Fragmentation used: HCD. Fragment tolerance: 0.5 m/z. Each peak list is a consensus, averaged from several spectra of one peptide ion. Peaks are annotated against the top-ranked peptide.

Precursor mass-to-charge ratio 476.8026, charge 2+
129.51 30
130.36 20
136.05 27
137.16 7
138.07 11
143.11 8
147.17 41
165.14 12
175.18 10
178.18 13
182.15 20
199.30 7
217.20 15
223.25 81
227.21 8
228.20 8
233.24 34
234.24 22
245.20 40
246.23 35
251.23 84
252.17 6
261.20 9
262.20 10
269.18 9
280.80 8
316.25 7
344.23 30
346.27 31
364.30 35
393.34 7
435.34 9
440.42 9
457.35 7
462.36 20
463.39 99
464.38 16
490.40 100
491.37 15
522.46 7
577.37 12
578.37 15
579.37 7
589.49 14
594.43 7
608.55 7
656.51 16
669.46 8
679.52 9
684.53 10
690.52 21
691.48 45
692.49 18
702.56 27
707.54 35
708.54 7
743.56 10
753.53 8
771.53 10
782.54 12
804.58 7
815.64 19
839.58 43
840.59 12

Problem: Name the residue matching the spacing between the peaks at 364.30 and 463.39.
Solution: Difference 99.09, in line with valine (V) (residue mass 99.07).

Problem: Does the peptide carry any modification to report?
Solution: Nope.

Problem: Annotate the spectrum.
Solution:
147.17 y1
223.25 a2
233.24 b2-H2O
251.23 b2
346.27 b3-H2O
364.30 b3
393.34 y3
435.34 a4
463.39 b4
464.38 b4+i
490.40 y4
491.37 y4+i
589.49 y5
679.52 a6
702.56 y6
707.54 b6
708.54 b6+i
815.64 y7

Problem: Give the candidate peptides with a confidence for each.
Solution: HLIVPFVK
Probability correct: 99%
Not ruled out: -

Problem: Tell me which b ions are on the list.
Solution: b2, b3, b4 and b6.

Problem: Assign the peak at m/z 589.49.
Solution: The ion y5 gives the peak at m/z 589.49; it corresponds to the last 5 residues (VPFVK), charge 1+.

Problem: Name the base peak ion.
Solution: m/z 490.40: y4, the last 4 residues (PFVK), charge 1+.